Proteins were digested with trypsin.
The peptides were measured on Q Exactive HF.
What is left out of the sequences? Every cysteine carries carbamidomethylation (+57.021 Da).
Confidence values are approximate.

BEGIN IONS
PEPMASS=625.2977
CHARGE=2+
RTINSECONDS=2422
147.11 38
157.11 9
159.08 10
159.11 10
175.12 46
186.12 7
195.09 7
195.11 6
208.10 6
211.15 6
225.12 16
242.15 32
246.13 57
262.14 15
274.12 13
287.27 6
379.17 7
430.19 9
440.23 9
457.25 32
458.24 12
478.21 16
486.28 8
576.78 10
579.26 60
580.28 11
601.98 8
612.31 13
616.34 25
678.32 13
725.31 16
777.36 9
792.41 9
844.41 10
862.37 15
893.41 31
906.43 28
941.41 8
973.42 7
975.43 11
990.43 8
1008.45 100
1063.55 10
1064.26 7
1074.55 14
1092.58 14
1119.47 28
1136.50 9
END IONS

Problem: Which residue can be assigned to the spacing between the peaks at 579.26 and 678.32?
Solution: The spacing of 99.06 matches valine (V), whose residue mass is 99.07.

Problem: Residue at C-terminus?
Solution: Residue: lysine (K).

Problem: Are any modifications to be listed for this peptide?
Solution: No.

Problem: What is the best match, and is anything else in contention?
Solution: IQDTNVTSEDK [0.99]

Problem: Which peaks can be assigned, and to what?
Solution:
147.11,y1
225.12,b2-NH3
242.15,b2
262.14,y2
430.19,internal-DTNV
478.21,y4
579.26,y5
678.32,y6
893.41,y8
990.43,y9-H2O
1008.45,y9
1119.47,y10-NH3
1136.50,y10

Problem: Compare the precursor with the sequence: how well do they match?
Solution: The m/z calculates to 625.2990, so the error is -2.0 ppm.

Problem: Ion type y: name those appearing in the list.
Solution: y1, y2, y4, y5, y6, y8, y9 and y10.